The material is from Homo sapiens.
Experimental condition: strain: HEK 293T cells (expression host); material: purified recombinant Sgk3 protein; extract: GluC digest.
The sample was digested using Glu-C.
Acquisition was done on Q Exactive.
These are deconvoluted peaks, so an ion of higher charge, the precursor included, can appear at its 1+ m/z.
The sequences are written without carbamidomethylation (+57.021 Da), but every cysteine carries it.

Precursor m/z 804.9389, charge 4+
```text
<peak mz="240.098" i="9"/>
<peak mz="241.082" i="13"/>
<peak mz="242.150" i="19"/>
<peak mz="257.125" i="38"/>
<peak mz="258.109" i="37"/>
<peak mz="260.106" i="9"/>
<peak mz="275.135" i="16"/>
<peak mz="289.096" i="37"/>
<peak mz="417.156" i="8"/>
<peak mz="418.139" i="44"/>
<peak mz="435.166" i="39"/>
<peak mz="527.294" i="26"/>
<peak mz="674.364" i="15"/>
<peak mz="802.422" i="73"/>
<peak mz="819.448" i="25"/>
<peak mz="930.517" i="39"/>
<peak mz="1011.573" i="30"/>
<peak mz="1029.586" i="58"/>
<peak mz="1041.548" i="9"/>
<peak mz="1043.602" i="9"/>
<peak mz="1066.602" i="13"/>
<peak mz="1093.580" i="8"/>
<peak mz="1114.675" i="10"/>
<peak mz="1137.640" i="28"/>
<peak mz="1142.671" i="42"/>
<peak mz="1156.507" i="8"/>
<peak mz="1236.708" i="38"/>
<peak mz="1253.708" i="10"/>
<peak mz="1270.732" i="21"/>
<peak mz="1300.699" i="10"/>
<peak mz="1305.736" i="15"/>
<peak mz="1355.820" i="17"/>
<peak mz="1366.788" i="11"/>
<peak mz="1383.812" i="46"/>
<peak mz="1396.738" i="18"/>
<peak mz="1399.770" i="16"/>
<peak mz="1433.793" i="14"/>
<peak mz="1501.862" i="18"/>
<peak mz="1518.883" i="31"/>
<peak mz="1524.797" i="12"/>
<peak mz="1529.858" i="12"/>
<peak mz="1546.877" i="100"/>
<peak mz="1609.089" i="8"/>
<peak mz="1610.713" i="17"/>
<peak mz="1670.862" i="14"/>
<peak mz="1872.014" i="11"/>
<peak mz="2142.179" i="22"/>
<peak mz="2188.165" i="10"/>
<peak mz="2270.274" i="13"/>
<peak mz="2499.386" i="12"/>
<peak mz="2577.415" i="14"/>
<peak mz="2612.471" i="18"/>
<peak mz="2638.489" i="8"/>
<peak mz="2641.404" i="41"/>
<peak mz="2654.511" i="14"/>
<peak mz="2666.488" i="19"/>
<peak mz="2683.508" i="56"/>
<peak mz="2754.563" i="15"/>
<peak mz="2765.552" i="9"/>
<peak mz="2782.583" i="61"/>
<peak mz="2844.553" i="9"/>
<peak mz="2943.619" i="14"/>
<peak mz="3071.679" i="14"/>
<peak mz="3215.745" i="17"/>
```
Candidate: LARADFQKVLQLYPNNKAAKTQLAVCQQ - confident
Mass error: +0.9 ppm; Intensity explained: 71%; Bonds covered: 17 of 27; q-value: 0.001; Protein match: Peptidyl-prolyl cis-trans isomerase FKBP4 (FKBP4, Q02790); Position in protein: 371-398; Protein's organism: Homo sapiens; Residues the ladder does not order: L1-D5, P14-N16, K17-A19, T21-Q22
Annotated peaks: 275.135 y2 | 435.166 y3 | 1670.862 y15 | 2188.165 y19 | 527.294 b5 | 674.364 b6 | 802.422 b7 | 930.517 b8 | 1029.586 b9 | 1142.671 b10 | 1270.732 b11 | 1383.812 b12 | 1546.877 b13 | 1872.014 b16 | 2142.179 b19 | 2270.274 b20 | 2499.386 b22 | 2612.471 b23 | 2683.508 b24 | 2782.583 b25 | 257.125 y2-H2O | 258.109 y2-NH3 | 417.156 y3-H2O | 418.139 y3-NH3 | 1011.573 b9-H2O | 1253.708 b11-NH3 | 1366.788 b12-NH3 | 1529.858 b13-NH3 | 2666.488 b24-NH3 | 2765.552 b25-NH3 | 1114.675 a10 | 1355.820 a12 | 1518.883 a13 | 242.150 internal-LQ | 260.106 internal-VC | 289.096 internal-CQ